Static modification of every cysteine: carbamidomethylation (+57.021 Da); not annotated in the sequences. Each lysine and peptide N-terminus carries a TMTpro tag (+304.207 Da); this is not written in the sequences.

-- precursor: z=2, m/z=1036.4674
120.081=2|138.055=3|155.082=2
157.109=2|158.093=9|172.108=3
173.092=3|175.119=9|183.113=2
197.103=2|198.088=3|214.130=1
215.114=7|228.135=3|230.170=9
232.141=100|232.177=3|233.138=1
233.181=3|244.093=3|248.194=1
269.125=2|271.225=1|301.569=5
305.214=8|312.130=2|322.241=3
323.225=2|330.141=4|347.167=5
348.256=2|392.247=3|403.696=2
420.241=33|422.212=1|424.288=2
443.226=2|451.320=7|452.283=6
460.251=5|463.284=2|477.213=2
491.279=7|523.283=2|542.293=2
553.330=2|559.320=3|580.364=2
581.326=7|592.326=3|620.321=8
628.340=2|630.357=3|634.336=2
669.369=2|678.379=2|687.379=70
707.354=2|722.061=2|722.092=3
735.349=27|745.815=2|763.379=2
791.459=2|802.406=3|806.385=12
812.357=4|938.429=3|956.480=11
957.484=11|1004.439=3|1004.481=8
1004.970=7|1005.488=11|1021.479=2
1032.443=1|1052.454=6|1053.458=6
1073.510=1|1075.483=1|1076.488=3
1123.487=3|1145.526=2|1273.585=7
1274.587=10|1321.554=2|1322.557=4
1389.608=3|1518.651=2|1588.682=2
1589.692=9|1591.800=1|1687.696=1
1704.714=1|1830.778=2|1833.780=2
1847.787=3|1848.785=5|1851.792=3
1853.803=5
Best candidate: DAEDAM(+15.99)DAMDGAVLDGR
Estimated probability: 0.55
Other contenders: DAEDAMDAM(+15.99)DGAVLDGR (prob. 0.45)
Precursor neutral mass: 2070.920 Da
Assigned peaks for the leading candidate: y(2) at 232.14, y(7) at 687.38, b(1) at 420.24, b(4) at 735.35, b(5) at 806.39, y(13)-CH4SO M+1 at 1274.59, y(1)-NH3 at 158.09, y(1) at 175.12, cleaved tag at 305.21, b(3) at 620.32, y(10) at 1004.48, y(2)-NH3 at 215.11, b(2) at 491.28, y(13)-CH4SO at 1273.59, y(4) at 460.25, y(3) at 347.17, y(3)-NH3 at 330.14, a(1) at 392.25, GAV internal at 228.14, y(5) at 559.32, a(3) at 592.33, y(8) at 802.41, y(6) at 630.36, DGA internal at 244.09, y(16)-CH4SO at 1588.68, b(10)-CH4SO at 1321.55, a(2) at 463.28, a(4) at 707.35, y(1)-H2O at 157.11, y(7)-H2O at 669.37, y(4)-NH3 at 443.23, y(5)-NH3 at 542.29, y(2)-H2O at 214.13, b(8)-CH4SO at 1075.48

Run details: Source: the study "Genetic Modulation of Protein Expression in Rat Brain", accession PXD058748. The biological source of the sample is Rattus norvegicus. Sample details: material: whole brain. The protein sample was treated with trypsin for digestion. Note that the data were acquired on Orbitrap Fusion with HCD fragmentation.